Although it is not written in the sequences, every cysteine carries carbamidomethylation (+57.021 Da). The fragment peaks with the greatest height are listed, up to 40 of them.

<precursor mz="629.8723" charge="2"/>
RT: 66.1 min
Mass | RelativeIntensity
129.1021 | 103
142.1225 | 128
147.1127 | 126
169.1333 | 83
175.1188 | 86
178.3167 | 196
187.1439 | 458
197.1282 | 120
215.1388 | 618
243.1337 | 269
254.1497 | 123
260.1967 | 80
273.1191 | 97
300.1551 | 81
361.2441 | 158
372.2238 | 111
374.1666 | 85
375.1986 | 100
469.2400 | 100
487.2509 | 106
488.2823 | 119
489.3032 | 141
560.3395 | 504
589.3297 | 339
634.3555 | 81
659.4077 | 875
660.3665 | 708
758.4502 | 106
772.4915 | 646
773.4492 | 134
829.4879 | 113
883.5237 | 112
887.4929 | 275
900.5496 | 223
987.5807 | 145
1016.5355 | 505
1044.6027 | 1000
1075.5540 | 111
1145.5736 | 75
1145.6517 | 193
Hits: {"LTGSQIVAQTLK": "99%"}
Calculated monoisotopic mass: 1257.7293 Da; Mass error: +0.6 ppm; Matched intensity: 62%; Cleavages seen: 11 of 11; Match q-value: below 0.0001; Measured neutral mass: 1257.730 Da
Ion assignments: 129.10: y_1-18, 147.11: y_1, 187.14: a_2, 197.13: b_2-18, 215.14: b_2, 254.15: b_3-18, 260.20: y_2, 273.12: int GSQ, 361.24: y_3, 374.17: int TGSQ, 469.24: b_5-18, 487.25: b_5, 489.30: y_4, 560.34: y_5, 659.41: y_6, 772.49: y_7, 883.52: y_8-17, 900.55: y_8, 987.58: y_9, 1044.60: y_10, 1145.65: y_11

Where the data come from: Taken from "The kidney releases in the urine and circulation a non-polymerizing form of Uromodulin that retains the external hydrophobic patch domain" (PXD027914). Recorded for this sample: organism: Homo sapiens; method: Orbitrap Fusion Lumos, trypsin digest, EThcD. Digestion protease: trypsin. For these spectra the fragmentation method was HCD.